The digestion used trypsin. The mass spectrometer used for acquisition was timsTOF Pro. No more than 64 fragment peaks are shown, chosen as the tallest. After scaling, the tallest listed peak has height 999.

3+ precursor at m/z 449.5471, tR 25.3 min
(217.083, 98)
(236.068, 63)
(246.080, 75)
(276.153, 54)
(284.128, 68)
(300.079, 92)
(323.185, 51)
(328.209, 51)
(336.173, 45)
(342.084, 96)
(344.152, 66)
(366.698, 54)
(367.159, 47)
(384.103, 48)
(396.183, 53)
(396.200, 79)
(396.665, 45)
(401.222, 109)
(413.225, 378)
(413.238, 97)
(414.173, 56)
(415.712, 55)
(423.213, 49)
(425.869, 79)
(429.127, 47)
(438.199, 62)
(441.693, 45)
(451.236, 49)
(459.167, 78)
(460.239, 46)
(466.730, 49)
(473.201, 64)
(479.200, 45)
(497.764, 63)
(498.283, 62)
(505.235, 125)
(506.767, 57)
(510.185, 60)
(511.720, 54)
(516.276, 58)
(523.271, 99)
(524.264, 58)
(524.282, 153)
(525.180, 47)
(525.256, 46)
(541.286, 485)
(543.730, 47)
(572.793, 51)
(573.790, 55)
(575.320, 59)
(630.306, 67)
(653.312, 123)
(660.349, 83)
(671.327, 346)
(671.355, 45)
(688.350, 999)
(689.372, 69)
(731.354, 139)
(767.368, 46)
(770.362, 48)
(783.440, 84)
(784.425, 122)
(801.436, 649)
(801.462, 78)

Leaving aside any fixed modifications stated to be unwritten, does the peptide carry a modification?
None to report.

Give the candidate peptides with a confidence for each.
SDDEVIFQHTR
Reliability: 99%

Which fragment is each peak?
300.079 [b3-H2O], 336.173 [y5-NH3++], 396.200 [y3-NH3], 401.222 [y6++], 413.225 [y3], 429.127 [b4-H2O], 506.767 [y8-NH3++], 523.271 [y4-H2O], 524.264 [y4-NH3], 541.286 [y4], 572.793 [y9++], 630.306 [y10++], 671.327 [y5-NH3], 688.350 [y5], 801.436 [y6]

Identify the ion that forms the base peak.
The peak at m/z 688.350 is y5: the last 5 residues (FQHTR), charge 1+.

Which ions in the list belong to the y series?
y3, y4, y5, y6, y9 and y10.

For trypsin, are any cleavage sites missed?
No.